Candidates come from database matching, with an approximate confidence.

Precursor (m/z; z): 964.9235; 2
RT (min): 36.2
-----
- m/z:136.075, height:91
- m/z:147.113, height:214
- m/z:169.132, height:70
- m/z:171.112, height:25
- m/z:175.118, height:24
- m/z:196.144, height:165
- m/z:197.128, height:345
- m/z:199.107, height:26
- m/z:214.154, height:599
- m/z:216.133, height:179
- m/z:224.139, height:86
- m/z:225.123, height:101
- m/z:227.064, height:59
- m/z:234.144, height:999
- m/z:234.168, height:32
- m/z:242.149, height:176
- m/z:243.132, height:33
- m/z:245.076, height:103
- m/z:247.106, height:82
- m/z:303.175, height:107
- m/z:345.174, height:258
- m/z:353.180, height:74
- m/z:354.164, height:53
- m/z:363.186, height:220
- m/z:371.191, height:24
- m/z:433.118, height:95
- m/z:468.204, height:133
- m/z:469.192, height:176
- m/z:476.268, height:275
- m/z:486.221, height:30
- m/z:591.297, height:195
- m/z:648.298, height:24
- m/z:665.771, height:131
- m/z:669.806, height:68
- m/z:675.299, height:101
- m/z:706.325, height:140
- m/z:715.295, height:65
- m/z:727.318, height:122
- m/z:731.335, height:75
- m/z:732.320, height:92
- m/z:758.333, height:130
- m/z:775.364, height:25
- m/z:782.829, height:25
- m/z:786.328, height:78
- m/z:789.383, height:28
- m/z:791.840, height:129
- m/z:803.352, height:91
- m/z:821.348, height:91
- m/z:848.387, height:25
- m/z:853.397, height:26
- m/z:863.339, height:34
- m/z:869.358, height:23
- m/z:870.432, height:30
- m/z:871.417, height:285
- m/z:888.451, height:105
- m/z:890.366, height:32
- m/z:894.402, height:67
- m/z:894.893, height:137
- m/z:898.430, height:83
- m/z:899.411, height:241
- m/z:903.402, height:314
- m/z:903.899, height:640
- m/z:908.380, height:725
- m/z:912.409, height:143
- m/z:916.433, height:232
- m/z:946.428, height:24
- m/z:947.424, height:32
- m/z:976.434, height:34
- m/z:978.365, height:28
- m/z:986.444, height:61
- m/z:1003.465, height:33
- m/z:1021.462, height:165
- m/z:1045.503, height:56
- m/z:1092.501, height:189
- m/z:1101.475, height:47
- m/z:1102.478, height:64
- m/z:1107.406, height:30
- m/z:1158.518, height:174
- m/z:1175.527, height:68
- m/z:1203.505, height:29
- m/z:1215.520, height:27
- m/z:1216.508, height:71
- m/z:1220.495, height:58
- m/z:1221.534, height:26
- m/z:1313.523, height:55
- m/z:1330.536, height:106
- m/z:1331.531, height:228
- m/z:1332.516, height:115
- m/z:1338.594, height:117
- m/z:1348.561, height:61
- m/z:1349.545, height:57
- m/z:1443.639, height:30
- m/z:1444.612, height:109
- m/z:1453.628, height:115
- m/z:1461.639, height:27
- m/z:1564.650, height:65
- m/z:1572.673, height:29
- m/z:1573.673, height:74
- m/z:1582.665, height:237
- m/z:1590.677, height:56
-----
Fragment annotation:
ion	m/z
y1	147.113
y2	234.144
y3	363.186
y4	476.268
y5	591.297
y6	706.325
y7	821.348
y10	1092.501
b2	242.149
b3	371.191
b4	486.221
b7	908.380
b8	1021.462
y2-H2O	216.133
y3-H2O	345.174
b2-H2O	224.139
b2-NH3	225.123
b3-H2O	353.180
b3-NH3	354.164
b4-H2O	468.204
b4-NH3	469.192
b7-H2O	890.366
a2	214.154
internal ED-H2O	227.064
internal IE	243.132
internal ED	245.076
internal SDDD	433.118
immonium Y	136.075
Proposed peptide: QIEDYM(cam)ALSDDDLESK 75%
Measured neutral mass: 1927.832 Da

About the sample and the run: Sample organism: Phaeodactylum tricornutum. Proteolysis: trypsin. The instrument used was Q Exactive Plus.